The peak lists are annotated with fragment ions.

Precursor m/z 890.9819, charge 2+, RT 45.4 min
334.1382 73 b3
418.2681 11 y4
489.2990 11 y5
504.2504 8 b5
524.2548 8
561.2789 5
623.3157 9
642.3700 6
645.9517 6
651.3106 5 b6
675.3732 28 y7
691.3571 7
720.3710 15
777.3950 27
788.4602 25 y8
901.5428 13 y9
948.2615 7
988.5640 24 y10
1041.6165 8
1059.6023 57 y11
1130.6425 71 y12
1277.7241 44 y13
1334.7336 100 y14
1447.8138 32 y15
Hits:
1. VAM(diox)IGFAASLLGEALTGK	fairly high, 85%
PTMs: dioxidation on M3; Mass error: +2.9 ppm; Matched intensity: 84%; Bond coverage: 11 of 17; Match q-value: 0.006; Measured neutral mass: 1779.949 Da

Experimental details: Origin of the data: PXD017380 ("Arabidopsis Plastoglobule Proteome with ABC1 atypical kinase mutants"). The analysed material came from Arabidopsis thaliana. Sample details: strain: Col-0; time: 2.5 weeks growth; medium: soil, 16 hour photoperiod. Proteins were digested with trypsin. The spectra were recorded on Q Exactive.